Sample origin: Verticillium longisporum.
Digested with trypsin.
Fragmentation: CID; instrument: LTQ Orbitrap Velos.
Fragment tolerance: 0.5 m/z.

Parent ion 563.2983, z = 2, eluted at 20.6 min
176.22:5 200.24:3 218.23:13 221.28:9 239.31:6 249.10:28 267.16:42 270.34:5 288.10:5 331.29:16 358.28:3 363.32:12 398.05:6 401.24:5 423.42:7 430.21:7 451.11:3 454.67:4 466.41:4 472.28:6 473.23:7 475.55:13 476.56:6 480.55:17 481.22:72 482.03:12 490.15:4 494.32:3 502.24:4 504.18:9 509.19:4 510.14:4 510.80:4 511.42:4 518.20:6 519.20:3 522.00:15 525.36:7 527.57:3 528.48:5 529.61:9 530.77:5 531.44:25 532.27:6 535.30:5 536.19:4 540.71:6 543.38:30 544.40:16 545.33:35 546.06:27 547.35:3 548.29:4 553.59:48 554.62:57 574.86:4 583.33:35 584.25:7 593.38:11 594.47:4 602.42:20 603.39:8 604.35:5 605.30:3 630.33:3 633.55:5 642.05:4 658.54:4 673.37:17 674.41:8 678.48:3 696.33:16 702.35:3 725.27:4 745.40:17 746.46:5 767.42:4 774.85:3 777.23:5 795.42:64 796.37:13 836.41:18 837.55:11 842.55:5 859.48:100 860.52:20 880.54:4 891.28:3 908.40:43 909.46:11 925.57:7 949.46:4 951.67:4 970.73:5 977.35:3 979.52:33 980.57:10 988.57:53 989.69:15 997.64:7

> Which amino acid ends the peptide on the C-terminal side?
K, that is, lysine.

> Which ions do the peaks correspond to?
218.23 [y2] | 331.29 [y3] | 543.38 [y5] | 658.54 [y6] | 745.40 [y7] | 859.48 [y8] | 988.57 [y9] | 267.16 [b2] | 583.33 [b5] | 696.33 [b6] | 795.42 [b7] | 908.40 [b8] | 979.52 [b9] | 249.10 [b2-H2O] | 363.32 [b3-H2O] | 451.11 [b4-NH3] | 767.42 [a7] | 554.62 [parent-H2O++] | 584.25 [b5 iso1] | 746.46 [y7 iso1] | 796.37 [b7 iso1] | 860.52 [y8 iso1] | 909.46 [b8 iso1] | 980.57 [b9 iso1] | 989.69 [y9 iso1]

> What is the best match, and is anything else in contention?
HENSDLVLAK - secure

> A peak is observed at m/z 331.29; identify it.
That peak, m/z 331.29, is y3: the last 3 residues (LAK), charge 1+.